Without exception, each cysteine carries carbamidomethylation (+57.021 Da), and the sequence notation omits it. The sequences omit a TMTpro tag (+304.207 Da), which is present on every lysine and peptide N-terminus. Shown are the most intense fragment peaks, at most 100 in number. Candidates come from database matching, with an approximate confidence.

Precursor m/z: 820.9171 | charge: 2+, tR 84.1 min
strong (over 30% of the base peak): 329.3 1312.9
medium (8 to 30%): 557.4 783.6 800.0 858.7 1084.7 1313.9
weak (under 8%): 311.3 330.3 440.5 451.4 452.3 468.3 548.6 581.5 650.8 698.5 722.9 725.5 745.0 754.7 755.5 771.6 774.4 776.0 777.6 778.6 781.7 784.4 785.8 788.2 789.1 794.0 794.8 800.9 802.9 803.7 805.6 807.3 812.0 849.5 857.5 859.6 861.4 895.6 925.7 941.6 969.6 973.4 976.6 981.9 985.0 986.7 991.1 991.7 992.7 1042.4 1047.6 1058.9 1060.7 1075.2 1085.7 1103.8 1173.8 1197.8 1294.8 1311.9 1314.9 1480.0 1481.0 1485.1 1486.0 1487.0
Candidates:
#1 YISDWDLDPGR	high, 99%
Formula: C68[13C]7H110N16[15N]2O23
Calculated mass: 1639.8167 Da
Matched intensity: 71%
Protein match: Single-stranded DNA cytosine deaminase (AICDA, Q9GZX7)
Protein positions: 64-74
Measured neutral mass: 1639.820 Da
Residues whose order the peaks leave open: W5-D6, P9-R11
Identified fragments: y3 at 329.3 | b1 at 468.3 | y5 at 557.4 | b2 at 581.5 | b4 at 783.6 | b4 isotope at 784.4 | precursor-H2O++ at 812.0 | y7 at 858.7 | y7 isotope at 859.6 | y8 at 973.4 | y9 at 1060.7 | b6 at 1084.7 | b6 isotope at 1085.7 | y10 at 1173.8 | b7 at 1197.8 | b8 at 1312.9 | b8 isotope at 1313.9

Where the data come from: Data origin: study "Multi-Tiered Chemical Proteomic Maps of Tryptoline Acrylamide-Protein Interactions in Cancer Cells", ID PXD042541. The material is from Homo sapiens. Enzymatic digestion was performed using trypsin. Dissociation method: CID. Fragment masses are of low resolution, good to about 0.5 m/z.